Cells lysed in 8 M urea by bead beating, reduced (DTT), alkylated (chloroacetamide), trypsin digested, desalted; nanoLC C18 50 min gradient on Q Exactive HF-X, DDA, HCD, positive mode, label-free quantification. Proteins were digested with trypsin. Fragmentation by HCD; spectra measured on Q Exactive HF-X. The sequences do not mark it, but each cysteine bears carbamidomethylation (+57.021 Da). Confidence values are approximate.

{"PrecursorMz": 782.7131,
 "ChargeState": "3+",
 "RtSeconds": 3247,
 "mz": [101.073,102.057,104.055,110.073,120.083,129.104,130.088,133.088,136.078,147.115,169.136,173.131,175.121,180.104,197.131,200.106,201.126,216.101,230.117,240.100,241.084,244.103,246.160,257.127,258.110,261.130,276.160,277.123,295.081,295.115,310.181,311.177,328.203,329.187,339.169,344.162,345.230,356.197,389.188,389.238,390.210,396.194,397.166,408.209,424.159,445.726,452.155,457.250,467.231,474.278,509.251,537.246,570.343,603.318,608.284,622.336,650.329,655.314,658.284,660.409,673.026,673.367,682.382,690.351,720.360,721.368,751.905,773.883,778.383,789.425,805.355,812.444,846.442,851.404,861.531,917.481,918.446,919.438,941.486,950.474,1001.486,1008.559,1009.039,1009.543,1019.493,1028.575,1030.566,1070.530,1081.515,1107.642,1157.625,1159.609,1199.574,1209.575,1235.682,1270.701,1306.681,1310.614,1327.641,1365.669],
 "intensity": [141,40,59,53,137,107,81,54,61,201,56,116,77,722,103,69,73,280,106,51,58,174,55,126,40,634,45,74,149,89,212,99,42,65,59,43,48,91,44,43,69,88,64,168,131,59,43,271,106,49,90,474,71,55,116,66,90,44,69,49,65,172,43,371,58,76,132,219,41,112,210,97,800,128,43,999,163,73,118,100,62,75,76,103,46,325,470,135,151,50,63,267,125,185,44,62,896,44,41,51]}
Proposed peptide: MQHFNFLTQEEENQIFYK
Assignment confidence: confident, 99%
Mods: none | Mass error: +16.5 ppm | Explained intensity: 18% | Cleavages seen: 12 of 17 | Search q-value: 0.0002 | Protein: HpcH/HpaI aldolase/citrate lyase family protein (RAK27_13175, A0AAW9JWD8) | Protein positions: 1-18
Assigned peaks: 101.073: imm(Q), 102.057: imm(E), 104.055: imm(M), 110.073: imm(H), 120.083: imm(F), 129.104: y_1-H2O, 130.088: y_1-NH3, 136.078: imm(Y), 147.115: y_1, 310.181: y_2, 397.166: b_3, 457.250: y_3, 655.314: y_10-H2O(2+), 658.284: b_5, 805.355: b_6, 812.444: y_6, 918.446: b_7, 941.486: y_7, 1001.486: b_8-H2O, 1019.493: b_8, 1070.530: y_8, 1199.574: y_9, 1310.614: y_10-NH3, 1327.641: y_10
Looks chimeric with: QAGVGAMVMSEISER [z=2] - 175.121: y_1, 200.106: b_2, 257.127: b_3, 356.197: b_4, 720.360: y_6, 851.404: y_7, 950.474: y_8, 1081.515: y_9, 1209.575: y_11, 1365.669: y_13